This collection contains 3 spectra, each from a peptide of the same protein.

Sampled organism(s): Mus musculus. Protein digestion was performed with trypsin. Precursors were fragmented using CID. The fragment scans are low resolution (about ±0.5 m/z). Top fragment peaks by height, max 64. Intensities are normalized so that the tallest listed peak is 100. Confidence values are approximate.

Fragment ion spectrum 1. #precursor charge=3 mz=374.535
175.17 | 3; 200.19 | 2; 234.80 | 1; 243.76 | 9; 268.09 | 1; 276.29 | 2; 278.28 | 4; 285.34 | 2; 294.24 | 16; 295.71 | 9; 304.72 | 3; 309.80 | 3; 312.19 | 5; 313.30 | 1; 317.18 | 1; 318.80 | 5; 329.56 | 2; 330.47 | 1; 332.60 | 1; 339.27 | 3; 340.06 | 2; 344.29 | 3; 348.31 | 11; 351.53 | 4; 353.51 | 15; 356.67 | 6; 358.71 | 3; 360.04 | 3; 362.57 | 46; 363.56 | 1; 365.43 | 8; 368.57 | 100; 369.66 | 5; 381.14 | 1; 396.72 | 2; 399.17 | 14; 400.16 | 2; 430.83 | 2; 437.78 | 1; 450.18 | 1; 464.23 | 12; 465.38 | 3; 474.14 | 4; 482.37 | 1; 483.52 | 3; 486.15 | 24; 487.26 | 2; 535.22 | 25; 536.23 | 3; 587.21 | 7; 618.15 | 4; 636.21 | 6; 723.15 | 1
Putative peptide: [+229.1629]-SFATSSHR
Probability correct: 99%
Fragment ions: 175.17 y1; 243.76 y4(2+); 294.24 y5(2+); 312.19 y2; 318.80 b4(2+); 362.57 b5(2+); 368.57 parent-H2O(3+); 399.17 y3; 400.16 y3 M+1; 464.23 b2; 465.38 b2 M+1; 474.14 b7(2+); 486.15 y4; 487.26 y4 M+1; 535.22 b3; 536.23 b3 M+1; 587.21 y5; 636.21 b4

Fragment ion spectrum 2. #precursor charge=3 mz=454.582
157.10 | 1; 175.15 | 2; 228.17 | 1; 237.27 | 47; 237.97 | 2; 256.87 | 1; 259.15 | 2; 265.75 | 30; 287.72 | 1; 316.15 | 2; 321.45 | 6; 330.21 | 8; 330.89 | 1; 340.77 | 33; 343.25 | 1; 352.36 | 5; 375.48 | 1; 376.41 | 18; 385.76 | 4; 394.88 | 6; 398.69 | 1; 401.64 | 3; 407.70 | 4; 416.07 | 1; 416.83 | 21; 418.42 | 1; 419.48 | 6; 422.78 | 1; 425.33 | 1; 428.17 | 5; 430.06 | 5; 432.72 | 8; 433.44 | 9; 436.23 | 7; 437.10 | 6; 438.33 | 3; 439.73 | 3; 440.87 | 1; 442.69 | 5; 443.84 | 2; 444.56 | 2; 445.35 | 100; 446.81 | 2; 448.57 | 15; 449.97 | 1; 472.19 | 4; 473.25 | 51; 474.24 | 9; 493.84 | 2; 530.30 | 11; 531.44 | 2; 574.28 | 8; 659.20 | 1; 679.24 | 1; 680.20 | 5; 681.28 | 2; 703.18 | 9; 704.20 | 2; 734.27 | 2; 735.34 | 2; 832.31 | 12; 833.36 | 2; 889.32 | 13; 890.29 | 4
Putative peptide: [+229.1629]-NTEEEGPK[+229.1629]
Probability correct: 99%
Fragment ions: 237.27 y2(2+); 265.75 y3(2+); 330.21 y4(2+); 352.36 b4(2+); 376.41 y1; 385.76 y5-H2O(2+); 394.88 y5(2+); 407.70 b5-H2O(2+); 416.83 b5(2+); 428.17 b2-NH3; 436.23 b6-H2O(2+); 445.35 b6(2+); 448.57 parent-H2O(3+); 473.25 y2; 474.24 y2 M+1; 493.84 b7(2+); 530.30 y3; 531.44 y3 M+1; 574.28 b3; 703.18 b4; 704.20 b4 M+1; 832.31 b5; 833.36 b5 M+1; 889.32 b6; 890.29 b6 M+1

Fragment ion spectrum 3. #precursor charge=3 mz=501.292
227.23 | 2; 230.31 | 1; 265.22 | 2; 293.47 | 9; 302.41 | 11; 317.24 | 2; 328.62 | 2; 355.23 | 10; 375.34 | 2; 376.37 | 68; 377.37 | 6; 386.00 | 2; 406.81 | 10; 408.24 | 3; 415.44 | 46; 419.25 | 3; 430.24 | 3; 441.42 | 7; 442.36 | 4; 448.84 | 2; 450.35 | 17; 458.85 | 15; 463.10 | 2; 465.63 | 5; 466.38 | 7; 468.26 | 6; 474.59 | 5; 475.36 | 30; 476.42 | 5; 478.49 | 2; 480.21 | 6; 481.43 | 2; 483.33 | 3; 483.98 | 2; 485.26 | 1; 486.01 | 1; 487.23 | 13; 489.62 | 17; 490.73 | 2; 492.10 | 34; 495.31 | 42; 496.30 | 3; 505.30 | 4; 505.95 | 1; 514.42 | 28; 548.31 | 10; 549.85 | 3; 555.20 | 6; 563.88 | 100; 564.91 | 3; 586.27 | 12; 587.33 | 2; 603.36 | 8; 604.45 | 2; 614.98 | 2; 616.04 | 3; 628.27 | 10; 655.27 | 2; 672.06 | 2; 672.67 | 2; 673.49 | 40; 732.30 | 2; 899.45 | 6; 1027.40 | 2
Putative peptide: [+229.1629]-EVQSPEQVK[+229.1629]
Probability correct: 98%
Fragment ions: 302.41 y3(2+); 376.37 y1; 377.37 y1 M+1; 415.44 y5(2+); 430.24 a2; 450.35 b6(2+); 458.85 y6(2+); 475.36 y2; 476.42 y2 M+1; 495.31 parent-H2O(3+); 505.30 b7-H2O(2+); 514.42 b7(2+); 563.88 b8(2+); 586.27 b3; 587.33 b3 M+1; 603.36 y3; 604.45 y3 M+1; 655.27 b4-H2O; 673.49 b4; 732.30 y4; 899.45 b6

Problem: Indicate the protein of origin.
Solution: Bcl-2-associated transcription factor 1 (Bclaf1, Q8K019).

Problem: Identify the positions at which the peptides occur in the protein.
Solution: SFATSSHR (420-427), NTEEEGPK (428-435), EVQSPEQVK (491-499).

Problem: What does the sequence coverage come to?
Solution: 3%, that is 25 of 919 residues.